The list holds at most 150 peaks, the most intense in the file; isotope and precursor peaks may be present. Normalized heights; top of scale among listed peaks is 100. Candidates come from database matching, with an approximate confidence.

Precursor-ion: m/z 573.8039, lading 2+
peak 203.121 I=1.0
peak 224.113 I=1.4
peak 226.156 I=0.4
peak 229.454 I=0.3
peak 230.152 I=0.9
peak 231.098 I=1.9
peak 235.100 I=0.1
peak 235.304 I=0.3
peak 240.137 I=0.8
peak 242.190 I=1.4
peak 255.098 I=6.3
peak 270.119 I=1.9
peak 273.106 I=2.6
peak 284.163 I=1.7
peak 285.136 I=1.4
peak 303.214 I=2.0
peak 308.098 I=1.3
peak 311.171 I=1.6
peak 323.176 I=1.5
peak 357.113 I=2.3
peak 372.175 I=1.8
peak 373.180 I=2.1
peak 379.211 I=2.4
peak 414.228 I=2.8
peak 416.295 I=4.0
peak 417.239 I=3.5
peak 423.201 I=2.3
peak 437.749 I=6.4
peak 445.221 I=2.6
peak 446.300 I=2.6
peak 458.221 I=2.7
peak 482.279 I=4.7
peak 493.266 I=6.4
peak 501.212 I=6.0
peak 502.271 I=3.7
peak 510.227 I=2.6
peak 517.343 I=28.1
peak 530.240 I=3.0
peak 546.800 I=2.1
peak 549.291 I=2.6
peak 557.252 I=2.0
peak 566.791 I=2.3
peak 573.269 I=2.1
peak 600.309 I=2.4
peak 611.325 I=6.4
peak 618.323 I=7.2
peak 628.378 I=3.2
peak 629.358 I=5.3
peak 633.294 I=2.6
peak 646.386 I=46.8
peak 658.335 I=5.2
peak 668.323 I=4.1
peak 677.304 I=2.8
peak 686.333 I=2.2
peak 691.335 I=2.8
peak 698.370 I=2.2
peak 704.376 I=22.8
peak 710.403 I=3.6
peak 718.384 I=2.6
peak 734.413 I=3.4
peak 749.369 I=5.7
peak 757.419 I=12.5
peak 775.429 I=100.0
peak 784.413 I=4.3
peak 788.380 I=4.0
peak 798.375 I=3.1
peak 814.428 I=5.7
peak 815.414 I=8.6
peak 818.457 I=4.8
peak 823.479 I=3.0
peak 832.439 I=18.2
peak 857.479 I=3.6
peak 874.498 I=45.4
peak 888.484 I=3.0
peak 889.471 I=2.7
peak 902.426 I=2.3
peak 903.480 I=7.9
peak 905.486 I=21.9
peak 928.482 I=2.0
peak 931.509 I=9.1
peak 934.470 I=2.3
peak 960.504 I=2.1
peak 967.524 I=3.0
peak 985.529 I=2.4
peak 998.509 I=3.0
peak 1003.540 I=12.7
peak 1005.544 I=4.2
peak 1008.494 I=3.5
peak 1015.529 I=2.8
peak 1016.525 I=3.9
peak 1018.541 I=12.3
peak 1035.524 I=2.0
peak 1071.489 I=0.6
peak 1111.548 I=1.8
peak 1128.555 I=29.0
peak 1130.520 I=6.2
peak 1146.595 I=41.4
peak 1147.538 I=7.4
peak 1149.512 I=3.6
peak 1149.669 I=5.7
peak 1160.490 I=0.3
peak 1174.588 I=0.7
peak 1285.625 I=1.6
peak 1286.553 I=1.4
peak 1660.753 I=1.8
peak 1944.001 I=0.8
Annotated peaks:
m/z 231.098: internal ET
m/z 255.098: b2-H2O
m/z 273.106: b2
m/z 303.214: y2
m/z 372.175: b3
m/z 379.211: y6-H2O²⁺
m/z 416.295: y3
m/z 437.749: y7²⁺
m/z 493.266: y8-H2O²⁺
m/z 501.212: b4
m/z 502.271: y8²⁺
m/z 517.343: y4
m/z 628.378: y5-H2O
m/z 629.358: y5-NH3
m/z 646.386: y5
m/z 757.419: y6-H2O
m/z 775.429: y6
m/z 857.479: y7-NH3
m/z 874.498: y7
m/z 985.529: y8-H2O
m/z 1003.540: y8
m/z 1146.595: precursor
ID: [Acetyl]-TEVEETLKR, 0.99
Chemical formula: C48H83N13O19
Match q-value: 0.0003
Source protein: Dynein light chain roadblock-type 2 (Dynlrb2, Q9DAJ5)
Location: 2-10
Species: Mus musculus
Order taken from the database: K8-R9

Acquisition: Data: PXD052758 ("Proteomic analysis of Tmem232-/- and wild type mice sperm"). Derived from Mus musculus. Conditions of this sample: material: sperm from caudal epididymis; time: 8 weeks old; multiplexed genotypes: Tmem232 knockout and wild type. Digested with trypsin. Measurements were performed with timsTOF Pro as the instrument. Fragments with a clear isotope pattern were recalculated as singly charged ions.